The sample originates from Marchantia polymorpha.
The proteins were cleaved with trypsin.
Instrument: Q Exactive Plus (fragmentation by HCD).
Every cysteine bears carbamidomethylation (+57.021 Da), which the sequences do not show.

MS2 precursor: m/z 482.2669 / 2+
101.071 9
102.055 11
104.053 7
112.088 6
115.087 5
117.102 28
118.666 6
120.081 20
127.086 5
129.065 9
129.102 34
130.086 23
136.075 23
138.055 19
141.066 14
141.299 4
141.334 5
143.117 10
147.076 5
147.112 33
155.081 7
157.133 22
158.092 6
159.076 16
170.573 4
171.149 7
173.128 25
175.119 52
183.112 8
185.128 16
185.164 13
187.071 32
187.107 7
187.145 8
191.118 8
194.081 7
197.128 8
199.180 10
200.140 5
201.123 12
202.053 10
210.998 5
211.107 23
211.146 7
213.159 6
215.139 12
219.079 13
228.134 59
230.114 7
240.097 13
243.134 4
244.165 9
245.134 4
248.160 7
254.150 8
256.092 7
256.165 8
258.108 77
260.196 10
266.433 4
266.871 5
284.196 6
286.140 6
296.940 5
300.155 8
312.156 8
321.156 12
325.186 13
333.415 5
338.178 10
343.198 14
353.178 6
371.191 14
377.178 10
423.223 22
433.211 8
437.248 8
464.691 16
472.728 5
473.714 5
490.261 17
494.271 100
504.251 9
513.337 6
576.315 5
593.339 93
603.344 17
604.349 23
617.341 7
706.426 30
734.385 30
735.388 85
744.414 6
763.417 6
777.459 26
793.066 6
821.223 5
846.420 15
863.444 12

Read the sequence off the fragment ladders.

In neutral form, the 2+ precursor at m/z 482.2669 has a mass of 962.519 Da.

y series, C-terminal end first, starting from the mass of water plus a proton (19.018):
y1 175.119: +156.101 = R
y2 338.178: +163.059 = Y
y3 437.248: +99.070 = V
y4 494.271: +57.023 = G
y5 593.339: +99.068 = V
y6 706.426: +113.087 = L/I
y7 777.459: +71.033 = A
Spacing between the final y ion and MH+: 186.07 = perhaps W, or A + D, or E + G (order unknown)

b series, N-terminal residue first, counted from a proton (1.007):
b(n) 187.071: +186.064 = perhaps W, or A + D, or E + G (order unknown)
b(n) 258.108: +71.037 = A
b(n) 371.191: +113.083 = L/I

The steps fix <gap 186.064>ALVGVYR, where a mass stands for residues that they leave open. I and L are not distinguished.

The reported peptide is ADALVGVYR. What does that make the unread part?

- AD: calculated 186.064, observed 186.064
Whole peptide: calculated 962.519 Da, measured 962.519.

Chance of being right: 0.99
Peak annotations:
494.27 y4
593.34 y5
258.11 b3
175.12 y1
187.07 b2
706.43 y6
777.46 y7
136.08 imm Y
159.08 a2
371.19 b4
343.20 a4
240.10 b3-H2O
321.16 y2-NH3
338.18 y2
256.17 int VGV
437.25 y3
300.16 int DAL
230.11 a3
112.09 imm R-NH3
158.09 y1-NH3
284.20 int ALV
353.18 b4-H2O
576.32 y5-NH3